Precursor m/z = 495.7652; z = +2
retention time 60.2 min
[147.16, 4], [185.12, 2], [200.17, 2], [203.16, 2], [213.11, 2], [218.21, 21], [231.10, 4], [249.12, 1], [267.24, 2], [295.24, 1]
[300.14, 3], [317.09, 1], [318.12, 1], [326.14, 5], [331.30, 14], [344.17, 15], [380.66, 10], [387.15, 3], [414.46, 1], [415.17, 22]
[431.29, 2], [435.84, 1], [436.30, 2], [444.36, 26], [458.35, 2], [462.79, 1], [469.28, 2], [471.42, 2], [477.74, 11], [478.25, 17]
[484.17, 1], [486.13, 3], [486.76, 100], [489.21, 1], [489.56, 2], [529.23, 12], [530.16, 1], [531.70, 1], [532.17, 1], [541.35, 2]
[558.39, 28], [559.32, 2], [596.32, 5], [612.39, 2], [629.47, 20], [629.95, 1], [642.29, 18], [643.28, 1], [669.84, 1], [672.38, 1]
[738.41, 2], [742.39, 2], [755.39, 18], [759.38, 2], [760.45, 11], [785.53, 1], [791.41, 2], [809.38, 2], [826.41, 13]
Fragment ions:
y1 +K	147.16
y2 +A	218.21
y3 +I	331.30
y4 +L	444.36
y5 +N	558.39
y6 +A	629.47
y7 +M	760.45
y7++	380.66
y8++ +T	431.29
b2 +ET	231.10
y5-NH3	541.35
b2-H2O	213.11
b3-H2O	344.17
b4-H2O	415.17
b5-H2O	529.23
b6-H2O	642.29
b7-H2O	755.39
b8-H2O	826.41
prec-H2O++	486.76
y5 13C	559.32
Plausible peptides:
* ETMANLIAK, near certain
Modified residues: none | Calculated monoisotopic mass: 989.5216 Da | Error: -5.8 ppm | Protein match: Acetyl-CoA carboxylase (AB1Y20_014521, A0AB34IBJ9) | Location: 1372-1380 | Measured neutral mass: 989.516 Da | Order taken from the database: none

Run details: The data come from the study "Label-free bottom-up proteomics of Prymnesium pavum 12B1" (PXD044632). The sample material stems from Prymnesium parvum. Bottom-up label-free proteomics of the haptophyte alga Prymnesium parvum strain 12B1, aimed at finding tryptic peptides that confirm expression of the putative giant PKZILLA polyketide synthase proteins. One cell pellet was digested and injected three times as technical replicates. Sample conditions: strain: 12B1; material: lyophilized cell pellet; extract: tryptic peptides (urea/SDS lysate). enzyme=trypsin. Fragmentation by CID; spectra measured on Orbitrap Fusion. Fragment tolerance: 0.5 m/z.